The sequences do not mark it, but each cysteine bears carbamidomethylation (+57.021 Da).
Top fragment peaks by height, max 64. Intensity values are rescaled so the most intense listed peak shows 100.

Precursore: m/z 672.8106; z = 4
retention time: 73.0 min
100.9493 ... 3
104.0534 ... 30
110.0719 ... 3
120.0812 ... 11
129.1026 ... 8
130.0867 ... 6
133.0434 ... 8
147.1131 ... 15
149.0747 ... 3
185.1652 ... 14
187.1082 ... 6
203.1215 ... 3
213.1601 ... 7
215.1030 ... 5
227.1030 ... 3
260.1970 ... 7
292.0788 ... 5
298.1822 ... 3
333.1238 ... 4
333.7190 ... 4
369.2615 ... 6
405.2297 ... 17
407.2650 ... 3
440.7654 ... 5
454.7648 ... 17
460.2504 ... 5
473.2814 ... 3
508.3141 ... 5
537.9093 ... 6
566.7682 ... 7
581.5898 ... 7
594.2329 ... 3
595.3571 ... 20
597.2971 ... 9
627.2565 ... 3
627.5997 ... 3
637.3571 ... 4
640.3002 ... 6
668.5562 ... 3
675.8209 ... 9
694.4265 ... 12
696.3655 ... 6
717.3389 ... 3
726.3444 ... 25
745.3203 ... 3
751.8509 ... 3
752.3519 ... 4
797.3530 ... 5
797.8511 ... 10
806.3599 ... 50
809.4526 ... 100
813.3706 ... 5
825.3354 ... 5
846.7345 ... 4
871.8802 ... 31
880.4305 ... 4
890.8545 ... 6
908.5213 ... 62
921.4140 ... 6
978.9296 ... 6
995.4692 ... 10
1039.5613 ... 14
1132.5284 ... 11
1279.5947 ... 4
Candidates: not identified
Measured neutral mass: 2687.213 Da

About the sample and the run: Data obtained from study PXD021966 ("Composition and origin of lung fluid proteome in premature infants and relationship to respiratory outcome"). The sample was obtained from Homo sapiens. Protein digestion was performed with trypsin. MS instrument: Q Exactive | fragmentation: HCD.